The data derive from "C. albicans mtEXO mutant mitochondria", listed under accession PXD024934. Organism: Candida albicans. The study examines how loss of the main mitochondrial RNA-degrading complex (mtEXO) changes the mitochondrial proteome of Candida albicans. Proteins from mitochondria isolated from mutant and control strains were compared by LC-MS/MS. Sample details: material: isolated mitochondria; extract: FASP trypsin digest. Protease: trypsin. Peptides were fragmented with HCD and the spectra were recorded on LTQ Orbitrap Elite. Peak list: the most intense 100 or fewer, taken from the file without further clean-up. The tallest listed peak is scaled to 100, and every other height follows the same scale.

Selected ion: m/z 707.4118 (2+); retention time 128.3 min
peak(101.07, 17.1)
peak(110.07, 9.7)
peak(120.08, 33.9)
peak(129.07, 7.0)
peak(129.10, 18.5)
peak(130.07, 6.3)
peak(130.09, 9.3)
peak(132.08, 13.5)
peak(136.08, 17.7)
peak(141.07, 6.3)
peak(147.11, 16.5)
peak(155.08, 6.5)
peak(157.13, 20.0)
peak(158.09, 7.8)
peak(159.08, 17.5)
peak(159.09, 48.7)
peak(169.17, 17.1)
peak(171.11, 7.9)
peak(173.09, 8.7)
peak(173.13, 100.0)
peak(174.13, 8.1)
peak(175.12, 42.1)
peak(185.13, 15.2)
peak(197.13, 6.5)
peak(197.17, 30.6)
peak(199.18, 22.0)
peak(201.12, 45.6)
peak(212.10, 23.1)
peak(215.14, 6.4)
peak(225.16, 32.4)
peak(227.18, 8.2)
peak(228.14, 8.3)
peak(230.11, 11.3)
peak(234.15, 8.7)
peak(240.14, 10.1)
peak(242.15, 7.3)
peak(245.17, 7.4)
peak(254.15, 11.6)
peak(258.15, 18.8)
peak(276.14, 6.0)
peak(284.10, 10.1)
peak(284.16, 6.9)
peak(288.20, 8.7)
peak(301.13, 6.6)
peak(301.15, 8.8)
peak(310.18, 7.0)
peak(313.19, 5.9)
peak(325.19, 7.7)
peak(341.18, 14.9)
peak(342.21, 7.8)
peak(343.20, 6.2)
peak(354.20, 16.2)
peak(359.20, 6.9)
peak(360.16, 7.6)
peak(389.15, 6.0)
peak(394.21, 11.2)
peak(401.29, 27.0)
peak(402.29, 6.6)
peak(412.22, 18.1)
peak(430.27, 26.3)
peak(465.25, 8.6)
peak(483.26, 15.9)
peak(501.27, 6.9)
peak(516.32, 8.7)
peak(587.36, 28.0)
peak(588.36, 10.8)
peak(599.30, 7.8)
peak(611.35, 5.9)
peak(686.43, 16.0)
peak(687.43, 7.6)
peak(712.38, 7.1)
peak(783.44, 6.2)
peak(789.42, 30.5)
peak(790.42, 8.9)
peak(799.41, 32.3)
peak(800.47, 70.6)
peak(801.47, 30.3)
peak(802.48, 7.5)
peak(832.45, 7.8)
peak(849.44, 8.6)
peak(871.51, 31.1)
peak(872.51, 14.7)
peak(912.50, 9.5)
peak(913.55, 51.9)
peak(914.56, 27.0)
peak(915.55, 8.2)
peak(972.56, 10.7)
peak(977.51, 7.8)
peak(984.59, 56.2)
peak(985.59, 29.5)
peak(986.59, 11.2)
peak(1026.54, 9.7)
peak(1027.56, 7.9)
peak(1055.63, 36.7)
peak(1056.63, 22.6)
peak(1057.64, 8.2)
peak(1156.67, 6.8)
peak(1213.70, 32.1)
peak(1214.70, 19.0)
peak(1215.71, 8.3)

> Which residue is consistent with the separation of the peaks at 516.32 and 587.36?
A difference of 71.04 is observed; it matches alanine (A), residue mass 71.04.

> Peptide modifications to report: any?
No modification to report.

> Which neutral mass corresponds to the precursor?
From (m/z − 1.00728) × 2 we get 1412.809 Da.

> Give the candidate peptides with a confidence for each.
SLGTAAINVADILR 99%

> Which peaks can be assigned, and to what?
141.07 int. GT-H2O, 155.08 int. TA-H2O, 157.13 int. AI-CO, 158.09 y1-NH3, 159.08 int. GT, 171.11 int. LG, 173.09 int. TA, 173.13 a2, 174.13 a2 13C, 175.12 y1, 185.13 int. AI, 199.18 int. IL-CO, 201.12 b2, 212.10 int. GTA-H2O, 227.18 int. IL, 228.14 int. IN, 230.11 int. GTA, 240.14 b3-H2O, 258.15 b3, 288.20 y2, 301.15 int. GTAA, 341.18 b4-H2O, 343.20 int. LGTA, 359.20 b4, 401.29 y3, 402.29 y3 13C, 412.22 b5-H2O, 483.26 b6-H2O, 501.27 b6, 516.32 y4, 587.36 y5, 588.36 y5 13C, 686.43 y6, 687.43 y6 13C, 783.44 y7-NH3, 800.47 y7, 801.47 y7 13C, 802.48 y7 13C2, 913.55 y8, 914.56 y8 13C, 915.55 y8 13C2, 984.59 y9, 985.59 y9 13C, 986.59 y9 13C2, 1055.63 y10, 1056.63 y10 13C, 1057.64 y10 13C2, 1156.67 y11, 1213.70 y12, 1214.70 y12 13C, 1215.71 y12 13C2
Likely interfering peptide: SDWNISLFNYR (2+, m/z 707.84): 389.15 b3, 599.30 y4, 712.38 y5, 799.41 y6, 912.50 y7, 1026.54 y8